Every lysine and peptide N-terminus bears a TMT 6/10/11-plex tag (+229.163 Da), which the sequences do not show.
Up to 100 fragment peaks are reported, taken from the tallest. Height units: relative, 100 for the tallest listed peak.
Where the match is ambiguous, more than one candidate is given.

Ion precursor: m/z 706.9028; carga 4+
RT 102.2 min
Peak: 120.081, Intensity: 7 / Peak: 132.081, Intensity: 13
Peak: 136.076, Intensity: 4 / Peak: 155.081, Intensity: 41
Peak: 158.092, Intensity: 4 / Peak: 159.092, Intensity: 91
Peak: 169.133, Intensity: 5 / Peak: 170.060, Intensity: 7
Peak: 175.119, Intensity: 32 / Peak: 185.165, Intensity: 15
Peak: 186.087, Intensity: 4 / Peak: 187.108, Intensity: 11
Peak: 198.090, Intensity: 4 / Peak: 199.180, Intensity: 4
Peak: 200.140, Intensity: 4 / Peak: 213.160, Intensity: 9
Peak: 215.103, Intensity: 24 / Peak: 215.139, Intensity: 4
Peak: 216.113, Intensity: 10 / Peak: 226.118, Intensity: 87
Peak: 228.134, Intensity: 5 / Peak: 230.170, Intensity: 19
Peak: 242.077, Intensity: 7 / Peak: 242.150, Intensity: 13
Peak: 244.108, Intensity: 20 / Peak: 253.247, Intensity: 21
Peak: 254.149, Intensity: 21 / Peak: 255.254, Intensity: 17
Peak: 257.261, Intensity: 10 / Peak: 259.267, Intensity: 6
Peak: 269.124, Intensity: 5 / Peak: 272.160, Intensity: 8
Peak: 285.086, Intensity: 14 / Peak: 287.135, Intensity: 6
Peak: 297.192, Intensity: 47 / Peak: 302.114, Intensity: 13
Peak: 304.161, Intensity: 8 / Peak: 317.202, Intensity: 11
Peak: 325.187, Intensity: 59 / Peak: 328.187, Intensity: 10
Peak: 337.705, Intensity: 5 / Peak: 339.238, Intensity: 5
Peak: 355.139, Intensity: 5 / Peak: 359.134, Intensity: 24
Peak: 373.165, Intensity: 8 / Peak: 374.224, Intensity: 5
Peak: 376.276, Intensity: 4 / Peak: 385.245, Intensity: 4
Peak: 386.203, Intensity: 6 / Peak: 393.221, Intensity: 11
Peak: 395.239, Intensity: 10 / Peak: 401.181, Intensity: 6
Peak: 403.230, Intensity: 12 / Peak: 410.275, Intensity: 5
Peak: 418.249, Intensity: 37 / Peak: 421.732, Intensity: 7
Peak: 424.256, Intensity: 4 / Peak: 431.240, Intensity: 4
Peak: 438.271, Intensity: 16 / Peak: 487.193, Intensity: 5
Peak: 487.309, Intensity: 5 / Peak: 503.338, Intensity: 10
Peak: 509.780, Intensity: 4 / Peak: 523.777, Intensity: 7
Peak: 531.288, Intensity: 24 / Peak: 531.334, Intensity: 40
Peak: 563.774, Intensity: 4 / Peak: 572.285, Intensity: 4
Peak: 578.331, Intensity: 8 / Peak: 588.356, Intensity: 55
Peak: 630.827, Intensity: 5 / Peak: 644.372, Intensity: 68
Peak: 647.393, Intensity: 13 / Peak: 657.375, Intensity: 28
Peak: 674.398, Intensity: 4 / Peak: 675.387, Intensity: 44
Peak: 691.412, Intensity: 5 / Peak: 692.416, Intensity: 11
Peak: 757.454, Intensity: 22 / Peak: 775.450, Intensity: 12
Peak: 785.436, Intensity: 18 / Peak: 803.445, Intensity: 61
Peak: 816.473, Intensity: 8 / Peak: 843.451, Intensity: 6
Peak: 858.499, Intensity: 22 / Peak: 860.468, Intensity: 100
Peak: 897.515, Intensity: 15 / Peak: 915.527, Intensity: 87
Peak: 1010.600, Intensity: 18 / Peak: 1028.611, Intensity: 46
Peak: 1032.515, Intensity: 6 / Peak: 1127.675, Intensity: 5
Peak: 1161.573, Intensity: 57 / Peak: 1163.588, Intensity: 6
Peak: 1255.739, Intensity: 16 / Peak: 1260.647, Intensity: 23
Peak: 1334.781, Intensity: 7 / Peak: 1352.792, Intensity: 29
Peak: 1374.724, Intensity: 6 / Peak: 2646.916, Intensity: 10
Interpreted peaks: int PG (155.08); y1-NH3 (158.09); immonium W (159.09); y1 (175.12); int VI-CO (185.17); int QG (186.09); int DV-CO (187.11); int QV-CO (200.14); int VI (213.16); int DV (215.10); int TL (215.14); int GW-CO (216.11); int PGA (226.12); int QV (228.13); whole tag (230.17); int LQ (242.15); int GW (244.11); int VPG (254.15); int TLG (272.16); y2-NH3 (287.14); int WD (302.11); y2 (304.16); b1 (317.20); int VPGA (325.19); int DVI (328.19); int GWD (359.13); int LGTL (385.25); y3-NH3 (386.20); int WDV (401.18); y3 (403.23); b2 (418.25); int PGAVL (438.27); int QGWD (487.19); a3 (503.34); y4 (531.29); b3 (531.33); b4 (588.36); y5 (644.37); a5 (647.39); b5-H2O (657.38); b5 (675.39); y6 (757.45); a6 (775.45); b6-H2O (785.44); b6 (803.45); y7 (858.50); b7 (860.47); y8-H2O (897.52); y8 (915.53); y9-H2O (1010.60); y9 (1028.61); y10 (1127.68); b9 (1161.57); y12 (1255.74); b10 (1260.65); y13-H2O (1334.78); y13 (1352.79)
Assignment: STLGSQGWDVIVPGAVLGTLLQVER
Confidence: 99%
Other contenders: none found
Modified residues: only the fixed ones
Chemical formula: C124[13C]4H211N32[15N]O38
Calculated mass: 2823.5697 Da
Backbone bonds with an ion: 21 of 24
Protein: CBM20 domain-containing protein (KIW84_066600, A0A9D4WIK2)
Measured neutral mass: 2823.582 Da
Order not shown by the fragments: W8-D9, I11-V12, G14-A15

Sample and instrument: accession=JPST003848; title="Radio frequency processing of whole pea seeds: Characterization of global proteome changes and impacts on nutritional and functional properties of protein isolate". Origin (species): Lathyrus oleraceus subsp. oleraceus. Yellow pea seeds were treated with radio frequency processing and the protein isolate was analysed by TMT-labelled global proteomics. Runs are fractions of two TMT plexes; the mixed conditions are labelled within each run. Conditions of this sample: material: seed protein isolate. Cleaved with trypsin. Recorded on Q Exactive.